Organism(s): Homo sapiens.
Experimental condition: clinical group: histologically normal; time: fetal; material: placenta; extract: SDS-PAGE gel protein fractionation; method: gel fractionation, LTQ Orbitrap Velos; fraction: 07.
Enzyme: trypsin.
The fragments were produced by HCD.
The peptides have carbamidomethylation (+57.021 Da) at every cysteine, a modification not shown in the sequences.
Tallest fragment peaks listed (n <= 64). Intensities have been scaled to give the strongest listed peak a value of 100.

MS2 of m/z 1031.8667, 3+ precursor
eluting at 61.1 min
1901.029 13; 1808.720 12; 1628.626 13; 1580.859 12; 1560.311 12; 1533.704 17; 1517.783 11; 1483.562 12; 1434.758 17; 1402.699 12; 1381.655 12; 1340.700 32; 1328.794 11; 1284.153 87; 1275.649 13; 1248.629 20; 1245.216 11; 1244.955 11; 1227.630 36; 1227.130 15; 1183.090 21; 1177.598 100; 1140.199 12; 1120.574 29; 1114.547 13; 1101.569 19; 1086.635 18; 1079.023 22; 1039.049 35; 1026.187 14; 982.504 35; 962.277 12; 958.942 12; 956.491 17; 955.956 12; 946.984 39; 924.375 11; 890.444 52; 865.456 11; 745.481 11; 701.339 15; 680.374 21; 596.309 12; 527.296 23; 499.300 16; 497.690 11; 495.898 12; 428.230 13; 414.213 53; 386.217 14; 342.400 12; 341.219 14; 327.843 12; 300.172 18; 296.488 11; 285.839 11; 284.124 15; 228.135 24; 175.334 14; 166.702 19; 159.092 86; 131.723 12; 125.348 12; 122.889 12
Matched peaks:
1101.569: y10
701.339: y12^2
890.444: y16^2
946.984: y17^2
982.504: y18^2
1039.049: y19^2
1120.574: y20^2
1177.598: y21^2
1227.130: y22^2
1284.153: y23^2
1340.700: y24^2
228.135: b3
414.213: b4
527.296: b5
1275.649: y23-NH3^2
386.217: a4
499.300: a5
1026.187: precursor-NH3^3
284.124: EGP internal
300.172: WL internal
159.092: imm. W
1227.630: y22^2+i
Leading candidate: GAVWLNVNYLALGALHHYGHLEGPHQAR (probable)
Elemental formula: C142H209N43O36
Calculated mass: 3092.5845 Da
Precursor error: -2.0 ppm
Stretches of unproven order: G1-V3, G13-H16, H17-Y18, G19-R28